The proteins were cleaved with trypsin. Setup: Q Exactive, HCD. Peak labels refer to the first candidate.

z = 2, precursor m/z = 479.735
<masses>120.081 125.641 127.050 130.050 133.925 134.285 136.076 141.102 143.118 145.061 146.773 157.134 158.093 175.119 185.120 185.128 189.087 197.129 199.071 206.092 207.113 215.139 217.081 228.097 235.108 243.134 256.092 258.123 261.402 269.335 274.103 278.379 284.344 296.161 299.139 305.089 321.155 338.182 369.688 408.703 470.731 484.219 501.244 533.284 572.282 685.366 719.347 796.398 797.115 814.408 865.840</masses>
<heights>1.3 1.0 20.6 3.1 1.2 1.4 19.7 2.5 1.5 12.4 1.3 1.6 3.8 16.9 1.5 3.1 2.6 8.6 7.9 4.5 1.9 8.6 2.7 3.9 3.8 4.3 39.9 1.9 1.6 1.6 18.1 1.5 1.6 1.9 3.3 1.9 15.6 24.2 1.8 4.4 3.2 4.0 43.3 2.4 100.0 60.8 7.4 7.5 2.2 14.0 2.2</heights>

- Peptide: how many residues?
  The peptide has 8 residues.

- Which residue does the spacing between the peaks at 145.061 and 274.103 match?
  Spacing 129.042 -> glutamate (E), residue mass 129.043.

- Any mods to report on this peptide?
  None to report.

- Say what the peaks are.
  - y1 +R, 175.119
- y2 +Y, 338.182
- y3 +Y, 501.244
- y4 +A, 572.282
- y5 +L, 685.366
- y6 +E, 814.408
- b2 +GS, 145.061
- b3 +E, 274.103
- y1-NH3, 158.093
- y2-NH3, 321.155
- y3-NH3, 484.219
- y6-H2O, 796.398
- b2-H2O, 127.050
- b3-H2O, 256.092
- precursor-H2O²⁺, 470.731
- int. LA-CO, 157.134
- int. LA, 185.128
- int. SE-CO, 189.087
- int. SE-H2O, 199.071
- int. AY-CO, 207.113
- int. EL-CO, 215.139
- int. SE, 217.081
- int. AY, 235.108
- int. EL, 243.134
- imm(Y), 136.076

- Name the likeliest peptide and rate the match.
  GSELAYYR
Chance of being right: 0.99
Close rivals: -

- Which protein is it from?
  Heterodisulfide reductase (THSYN_16435, A0A2K8U9W9), residues 693 to 700.

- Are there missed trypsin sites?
  No site was missed.

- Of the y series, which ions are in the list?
  y1, y2, y3, y4, y5 and y6.

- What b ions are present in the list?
  b2 and b3.